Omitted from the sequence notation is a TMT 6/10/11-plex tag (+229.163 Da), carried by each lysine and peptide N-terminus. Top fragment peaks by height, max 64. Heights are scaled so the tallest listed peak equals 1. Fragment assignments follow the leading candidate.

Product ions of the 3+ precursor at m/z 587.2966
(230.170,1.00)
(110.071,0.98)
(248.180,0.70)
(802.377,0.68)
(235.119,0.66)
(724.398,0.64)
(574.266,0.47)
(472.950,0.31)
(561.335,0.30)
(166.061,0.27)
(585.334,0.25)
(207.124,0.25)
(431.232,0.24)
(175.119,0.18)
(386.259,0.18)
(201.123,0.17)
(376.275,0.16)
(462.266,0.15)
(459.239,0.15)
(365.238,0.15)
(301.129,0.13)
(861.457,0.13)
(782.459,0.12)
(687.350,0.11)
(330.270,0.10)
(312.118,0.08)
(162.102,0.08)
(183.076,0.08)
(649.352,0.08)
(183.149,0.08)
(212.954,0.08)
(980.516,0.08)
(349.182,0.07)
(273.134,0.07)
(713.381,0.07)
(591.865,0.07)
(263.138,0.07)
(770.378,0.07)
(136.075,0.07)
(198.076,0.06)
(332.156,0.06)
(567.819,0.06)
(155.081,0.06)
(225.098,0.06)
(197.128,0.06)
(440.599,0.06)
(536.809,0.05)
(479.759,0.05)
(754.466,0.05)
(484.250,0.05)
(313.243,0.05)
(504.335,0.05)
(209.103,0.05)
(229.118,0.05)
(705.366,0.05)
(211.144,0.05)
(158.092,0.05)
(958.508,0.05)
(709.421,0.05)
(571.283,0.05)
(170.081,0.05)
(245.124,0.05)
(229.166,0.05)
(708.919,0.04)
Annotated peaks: [(175.119, "y1 +R"), (349.182, "y3 +SS"), (462.266, "y4 +L"), (561.335, "y5 +V"), (724.398, "y6 +Y"), (861.457, "y7 +H"), (431.232, "y7++"), (958.508, "y8 +P"), (479.759, "y8++"), (459.239, "b3 +GGD"), (574.266, "b4 +D"), (687.350, "b5 +L"), (802.377, "b6 +D"), (158.092, "y1-NH3"), (245.124, "y2-NH3"), (332.156, "y3-NH3"), (201.123, "int. LS"), (207.124, "int. PH-CO"), (229.118, "int. DL"), (235.119, "int. PH"), (263.138, "int. YV"), (273.134, "int. HY-CO"), (301.129, "int. HY"), (110.071, "imm(H)"), (136.075, "imm(Y)"), (230.170, "tag ion")]
Call: GGDDLDPHYVLSSR - high
Modifications: only the fixed ones | Chemical formula: C73[13C]4H119N20[15N]O26 | Calculated monoisotopic mass: 1758.8740 Da | Precursor mass error: -3.4 ppm | Intensity explained: 63% | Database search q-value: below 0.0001

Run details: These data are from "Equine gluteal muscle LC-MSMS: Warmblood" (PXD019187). The sample was obtained from Equus caballus. Digestion protease: trypsin. Data acquired on Q Exactive HF.